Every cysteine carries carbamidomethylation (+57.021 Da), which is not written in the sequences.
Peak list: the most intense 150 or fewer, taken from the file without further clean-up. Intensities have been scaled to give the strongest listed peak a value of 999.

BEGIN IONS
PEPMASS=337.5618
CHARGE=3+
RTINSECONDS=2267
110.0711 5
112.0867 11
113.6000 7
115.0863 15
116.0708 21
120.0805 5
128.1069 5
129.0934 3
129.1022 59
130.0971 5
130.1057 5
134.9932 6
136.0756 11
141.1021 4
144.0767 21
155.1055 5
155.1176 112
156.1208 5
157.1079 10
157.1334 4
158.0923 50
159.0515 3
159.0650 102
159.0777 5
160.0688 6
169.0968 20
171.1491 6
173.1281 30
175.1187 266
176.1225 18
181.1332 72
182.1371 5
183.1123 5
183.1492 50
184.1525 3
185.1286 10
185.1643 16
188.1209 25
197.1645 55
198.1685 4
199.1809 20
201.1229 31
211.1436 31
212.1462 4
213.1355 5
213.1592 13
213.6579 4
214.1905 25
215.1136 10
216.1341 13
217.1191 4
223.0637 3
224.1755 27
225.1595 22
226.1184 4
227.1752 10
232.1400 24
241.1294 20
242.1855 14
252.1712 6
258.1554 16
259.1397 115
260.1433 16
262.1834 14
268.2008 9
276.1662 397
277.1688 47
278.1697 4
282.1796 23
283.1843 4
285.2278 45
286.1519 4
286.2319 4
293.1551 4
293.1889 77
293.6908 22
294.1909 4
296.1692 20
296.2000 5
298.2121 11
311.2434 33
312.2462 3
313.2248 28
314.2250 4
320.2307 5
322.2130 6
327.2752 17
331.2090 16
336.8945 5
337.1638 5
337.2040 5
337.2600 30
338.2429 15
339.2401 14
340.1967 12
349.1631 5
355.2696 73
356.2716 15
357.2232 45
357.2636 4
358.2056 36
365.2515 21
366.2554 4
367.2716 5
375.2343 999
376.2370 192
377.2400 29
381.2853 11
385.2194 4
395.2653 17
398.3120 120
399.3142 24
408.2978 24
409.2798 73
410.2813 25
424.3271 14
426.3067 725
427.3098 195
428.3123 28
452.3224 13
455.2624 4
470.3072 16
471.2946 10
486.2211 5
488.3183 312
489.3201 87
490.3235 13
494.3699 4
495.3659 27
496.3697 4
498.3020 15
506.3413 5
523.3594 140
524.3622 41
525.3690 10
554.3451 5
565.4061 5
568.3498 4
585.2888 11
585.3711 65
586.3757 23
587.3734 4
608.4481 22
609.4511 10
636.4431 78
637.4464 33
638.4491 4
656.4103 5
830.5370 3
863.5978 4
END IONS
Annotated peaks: 375.2343 (y3), 426.3067 (b4), 276.1662 (y2), 488.3183 (y4), 175.1187 (y1), 427.3098 (b4 isotope), 376.2370 (y3 isotope), 523.3594 (b5), 398.3120 (a4), 259.1397 (y2-NH3), 489.3201 (y4 isotope), 636.4431 (b6), 293.1889 (y5++), 355.2696 (b3), 409.2798 (b4-NH3), 585.3711 (y5), 158.0923 (y1-NH3), 183.1492 (int. PL-CO), 277.1688 (y2 isotope), 357.2232 (y3-H2O), 524.3622 (b5 isotope), 358.2056 (y3-NH3), 637.4464 (b6 isotope), 201.1229 (int. VT), 211.1436 (int. PL), 173.1281 (int. VT-CO), 377.2400 (y3 2nd isotope), 428.3123 (b4 2nd isotope), 224.1755 (b2-H2O), 495.3659 (a5), 214.1905 (a2), 410.2813 (b4-NH3 isotope), 188.1209 (y3++), 408.2978 (b4-H2O), 399.3142 (a4 isotope), 586.3757 (y5 isotope), 282.1796 (int. IAP), 293.6908 (y5++ isotope), 608.4481 (a6), 225.1595 (b2-NH3), 169.0968 (int. AP), 199.1809 (int. II-CO), 176.1225 (y1 isotope), 327.2752 (a3), 395.2653 (int. IIAP), 470.3072 (y4-H2O), 185.1643 (int. LV-CO), 260.1433 (y2-NH3 isotope), 258.1554 (y2-H2O), 356.2716 (b3 isotope), 242.1855 (b2), 262.1834 (b5++), 490.3235 (y4 2nd isotope), 213.1592 (int. LV), 298.2121 (int. IIA), 112.0867 (R-NH3 immonium), 157.1079 (y1-H2O), 471.2946 (y4-NH3), 185.1286 (int. IA), 609.4511 (a6 isotope), 525.3690 (b5 2nd isotope), 227.1752 (int. II), 183.1123 (int. VT-H2O), 656.4103 (y6), 283.1843 (int. IAP isotope), 587.3734 (y5 2nd isotope), 638.4491 (b6 2nd isotope), 496.3697 (a5 isotope), 157.1334 (int. IA-CO), 141.1021 (int. AP-CO), 278.1697 (y2 2nd isotope), 568.3498 (y5-NH3), 294.1909 (y5++ 2nd isotope), 213.6579 (b4++), 212.1462 (int. PL isotope), 184.1525 (int. PL-CO isotope)
Suggested sequence: KIIAPLVTR (prob. 99%)
PTMs: none
Elemental formula: C47H87N13O11
Precursor mass error: -1.2 ppm
Share of listed intensity explained: 83%
Bond coverage: 7 of 8
From protein: Procollagen-lysine,2-oxoglutarate 5-dioxygenase 2 (PLOD2, O00469)
Location: 412-420
Organism: Homo sapiens
Precursor neutral mass: 1009.664 Da
Residues whose order the peaks leave open: K1-I2

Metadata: Sample organism: Homo sapiens. Enzymatic digestion was performed using trypsin. Frag. method: HCD.